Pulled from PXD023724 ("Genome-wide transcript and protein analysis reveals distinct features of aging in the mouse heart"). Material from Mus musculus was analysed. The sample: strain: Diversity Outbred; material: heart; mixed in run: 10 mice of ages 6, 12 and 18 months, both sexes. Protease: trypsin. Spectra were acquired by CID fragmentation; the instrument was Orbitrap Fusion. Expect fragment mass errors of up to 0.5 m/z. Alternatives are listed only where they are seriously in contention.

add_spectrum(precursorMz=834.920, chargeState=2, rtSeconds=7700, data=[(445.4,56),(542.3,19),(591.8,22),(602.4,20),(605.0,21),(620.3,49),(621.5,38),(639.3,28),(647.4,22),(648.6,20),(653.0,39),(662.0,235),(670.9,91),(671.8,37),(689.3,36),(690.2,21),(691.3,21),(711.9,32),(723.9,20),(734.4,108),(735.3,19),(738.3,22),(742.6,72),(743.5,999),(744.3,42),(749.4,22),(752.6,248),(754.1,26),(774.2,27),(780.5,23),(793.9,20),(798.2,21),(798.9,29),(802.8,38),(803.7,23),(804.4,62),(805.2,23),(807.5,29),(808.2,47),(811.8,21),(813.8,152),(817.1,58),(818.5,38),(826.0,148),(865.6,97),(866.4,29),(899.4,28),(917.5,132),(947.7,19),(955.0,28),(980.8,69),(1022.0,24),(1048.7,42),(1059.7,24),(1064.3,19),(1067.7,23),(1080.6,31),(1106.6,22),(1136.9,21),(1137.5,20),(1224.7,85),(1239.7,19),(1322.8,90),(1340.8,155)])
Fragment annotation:
602.4  y5
689.3  y6 +S
804.4  y7 +D
917.5  y8 +L
1224.7  y11 +PPI
445.4  b2 +(+229.16)-NT
542.3  b3 +P
752.6  b5 +PI
865.6  b6 +L
1067.7  b8 +DS
1239.7  b10 +DG
1340.8  b11 +T
899.4  y8-H2O
1322.8  b11-H2O
826.0  precursor-H2O(2+)
690.2  y6+i
866.4  b6+i
Leading candidate: (+229.16)-NTPPILDSDGTYF (99%)
Bond coverage: 8 of 12 | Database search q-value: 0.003 | Neutral mass: 1667.825 Da | Specificity: one end was not made by the enzyme | Order not fixed by the main ion series: N1-T2, P4-I5, D9-G10, Y12-F13